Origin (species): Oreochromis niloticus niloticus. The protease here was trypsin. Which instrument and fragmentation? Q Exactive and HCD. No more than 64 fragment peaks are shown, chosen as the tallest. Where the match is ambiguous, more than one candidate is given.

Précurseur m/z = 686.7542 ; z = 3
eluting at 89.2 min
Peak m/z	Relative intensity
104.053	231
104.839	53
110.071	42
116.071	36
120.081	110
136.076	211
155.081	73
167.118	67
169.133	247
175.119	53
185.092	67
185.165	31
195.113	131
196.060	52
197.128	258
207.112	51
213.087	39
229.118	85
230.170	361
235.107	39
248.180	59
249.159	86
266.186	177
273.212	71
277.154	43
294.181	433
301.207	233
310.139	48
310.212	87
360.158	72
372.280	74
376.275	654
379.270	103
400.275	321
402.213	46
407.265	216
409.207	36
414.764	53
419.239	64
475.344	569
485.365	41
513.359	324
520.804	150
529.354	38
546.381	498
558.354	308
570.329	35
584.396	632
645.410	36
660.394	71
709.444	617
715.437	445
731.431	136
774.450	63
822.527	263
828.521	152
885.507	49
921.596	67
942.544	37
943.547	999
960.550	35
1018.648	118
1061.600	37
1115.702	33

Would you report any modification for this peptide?
Yes, the peptide bears a TMT 6/10/11-plex tag on the N-terminus and a TMT 6/10/11-plex tag on K15.

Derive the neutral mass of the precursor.
2057.241 Da, found by subtracting 1.00728 from the m/z and multiplying the difference by 3.

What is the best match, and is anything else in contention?
(tmt)-AVLAMLDPPVIYAVK(tmt) (confidence 0.99)

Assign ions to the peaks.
{"376.275": "y1", "475.344": "y2", "546.381": "y3", "709.444": "y4", "822.527": "y5", "921.596": "y6", "1018.648": "y7", "1115.702": "y8", "558.354": "y8++", "301.207": "b1", "400.275": "b2", "513.359": "b3", "584.396": "b4", "715.437": "b5", "828.521": "b6", "943.547": "b7", "529.354": "y3-NH3", "273.212": "a1", "372.280": "a2", "485.365": "a3", "167.118": "int. PP-CO", "169.133": "int. PV-CO", "185.092": "int. DP-CO", "195.113": "int. PP", "197.128": "int. PV", "207.112": "int. YA-CO", "213.087": "int. DP", "229.118": "int. LD", "235.107": "int. YA", "249.159": "int. IY-CO", "277.154": "int. IY", "294.181": "int. PPV", "310.139": "int. DPP", "310.212": "int. PVI", "360.158": "int. MLD", "407.265": "int. PPVI", "409.207": "int. DPPV", "570.329": "int. PPVIY", "104.053": "Imm-M", "136.076": "Imm-Y", "230.170": "intact tag"}